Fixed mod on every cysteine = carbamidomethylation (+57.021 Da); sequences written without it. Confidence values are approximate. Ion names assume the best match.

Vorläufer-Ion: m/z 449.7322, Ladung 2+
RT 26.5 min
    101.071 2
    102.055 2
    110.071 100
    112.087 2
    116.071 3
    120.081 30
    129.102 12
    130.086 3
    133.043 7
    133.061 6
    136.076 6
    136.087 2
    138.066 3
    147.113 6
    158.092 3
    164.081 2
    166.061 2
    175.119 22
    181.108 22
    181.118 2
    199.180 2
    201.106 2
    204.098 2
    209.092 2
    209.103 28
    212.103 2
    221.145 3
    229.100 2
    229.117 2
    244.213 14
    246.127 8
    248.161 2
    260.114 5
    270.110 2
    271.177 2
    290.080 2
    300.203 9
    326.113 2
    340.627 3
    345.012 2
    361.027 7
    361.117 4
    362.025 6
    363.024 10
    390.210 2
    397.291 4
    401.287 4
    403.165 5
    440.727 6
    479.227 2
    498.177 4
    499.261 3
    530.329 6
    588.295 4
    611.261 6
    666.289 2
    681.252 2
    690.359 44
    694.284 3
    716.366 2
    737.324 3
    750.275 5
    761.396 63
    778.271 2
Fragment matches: y1 = 175.119, y3 = 401.287, y4 = 530.329, y5 = 690.359, y6 = 761.396, b2 = 209.103, b4 = 498.177, b5 = 611.261, y1-NH3 = 158.092, y2-NH3 = 271.177, a2 = 181.108, prec-H2O++ = 440.727, int. CE = 290.080, int. ACE = 361.117, int. CEL = 403.165, immonium E = 102.055, immonium H = 110.071, immonium R-NH3 = 112.087, immonium C(cam) = 133.043
Potential peptides:
1) HACELIR 0.99
Modified residues: only the fixed ones
Formula: C37H63N13O11S
Theoretical neutral mass: 897.4491 Da
Precursor mass error: +0.9 ppm
Cleavages seen: 6 of 6
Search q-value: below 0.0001
Source protein: Fe-hydrogenase, putative (EHI_073390, C4LXK4)
Location: 375-381
Protein's organism: Entamoeba histolytica
Neutral mass: 897.450 Da

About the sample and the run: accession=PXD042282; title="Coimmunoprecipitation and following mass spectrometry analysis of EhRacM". Sample from Entamoeba histolytica HM-1:IMSS. Enzyme used for proteolysis: trypsin. The instrument was Orbitrap Fusion Lumos.